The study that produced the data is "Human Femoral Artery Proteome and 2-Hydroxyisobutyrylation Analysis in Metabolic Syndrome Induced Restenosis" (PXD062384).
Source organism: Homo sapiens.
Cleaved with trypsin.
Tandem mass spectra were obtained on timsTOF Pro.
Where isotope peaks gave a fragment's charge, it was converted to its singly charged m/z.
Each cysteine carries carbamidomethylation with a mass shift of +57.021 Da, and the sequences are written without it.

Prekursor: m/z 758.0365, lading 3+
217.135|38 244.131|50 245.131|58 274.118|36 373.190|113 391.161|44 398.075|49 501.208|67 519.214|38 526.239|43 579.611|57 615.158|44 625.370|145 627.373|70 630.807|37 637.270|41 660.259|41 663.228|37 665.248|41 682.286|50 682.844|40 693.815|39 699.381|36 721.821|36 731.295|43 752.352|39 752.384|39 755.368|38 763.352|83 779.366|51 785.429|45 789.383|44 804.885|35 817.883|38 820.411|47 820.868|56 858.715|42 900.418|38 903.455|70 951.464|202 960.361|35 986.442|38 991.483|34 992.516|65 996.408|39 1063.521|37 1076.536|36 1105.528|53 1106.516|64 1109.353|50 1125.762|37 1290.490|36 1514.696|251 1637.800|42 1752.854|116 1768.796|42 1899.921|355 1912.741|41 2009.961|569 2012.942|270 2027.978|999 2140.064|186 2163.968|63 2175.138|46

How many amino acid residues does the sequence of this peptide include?
Its length is 18 residues.

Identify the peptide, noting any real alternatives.
* MIQFDQYIKDSYDLHDLK: very high

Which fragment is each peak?
y16	2027.978
y16-H2O	2009.961
y15	1899.921
b16	2012.942
b12-H2O	1514.696
y5	625.370
y14	1752.854
b3	373.190
b6	763.352
y7	903.455
b2	245.131
y9	1105.528
KD internal	244.131
QFD internal	391.161
y13	1637.800
precursor-NH3^3+	752.352
a2	217.135

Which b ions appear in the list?
b2, b3, b6 and b16.

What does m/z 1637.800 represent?
What appears at m/z 1637.800 is y13, namely the last 13 residues (QYIKDSYDLHDLK), charge 1+.

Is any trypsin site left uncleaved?
Missed after K9; count 1.